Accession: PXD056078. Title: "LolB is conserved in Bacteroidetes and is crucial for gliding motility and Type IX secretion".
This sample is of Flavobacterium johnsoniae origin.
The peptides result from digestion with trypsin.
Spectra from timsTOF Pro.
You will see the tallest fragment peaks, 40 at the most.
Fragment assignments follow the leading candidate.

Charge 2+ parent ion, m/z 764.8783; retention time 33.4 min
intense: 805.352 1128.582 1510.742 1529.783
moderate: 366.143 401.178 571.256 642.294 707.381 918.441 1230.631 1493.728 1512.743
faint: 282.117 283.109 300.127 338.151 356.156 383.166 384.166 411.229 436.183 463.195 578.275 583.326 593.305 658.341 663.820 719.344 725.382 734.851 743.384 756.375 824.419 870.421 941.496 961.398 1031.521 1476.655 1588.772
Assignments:
411.229 → y3
571.256 → y4
642.294 → y5
805.352 → y6
918.441 → y7
1031.521 → y8
1128.582 → y9
300.127 → b3
401.178 → b4
663.820 → y11-NH3++
282.117 → b3-H2O
283.109 → b3-NH3
383.166 → b4-H2O
593.305 → b6-H2O
707.381 → b7-NH3
870.421 → b8-NH3
756.375 → parent-NH3++
Top hit: QGNTPLLYAC[Carbamidomethyl]YTK
Conf.: uncertain
Lower-ranked matches: QGNTPLIYAC[Carbamidomethyl]YTK (uncertain)
Precursor neutral mass: 1527.742 Da